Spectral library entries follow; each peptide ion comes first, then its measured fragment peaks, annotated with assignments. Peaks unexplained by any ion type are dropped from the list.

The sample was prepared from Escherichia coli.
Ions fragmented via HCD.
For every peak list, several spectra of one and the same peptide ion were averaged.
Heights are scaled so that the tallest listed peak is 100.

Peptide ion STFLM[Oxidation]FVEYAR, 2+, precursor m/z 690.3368
120.079[76] [imm. F], 136.074[7] [imm. Y], 171.075[10] [b2-H2O], 175.117[21] [y1], 189.085[13] [b2], 246.154[11] [y2], 318.141[61] [b3-H2O], 336.152[18] [b3], 409.215[21] [y3], 538.255[39] [y4],
637.324[38] [y5], 658.327[9] [p-CH4SO^2+], 784.390[100] [y6], 867.425[64] [y7-CH4SO], 931.425[60] [y7], 980.505[35] [y8-CH4SO], 1044.503[24] [y8], 1191.566[11] [y9]
Confidence: high, 99%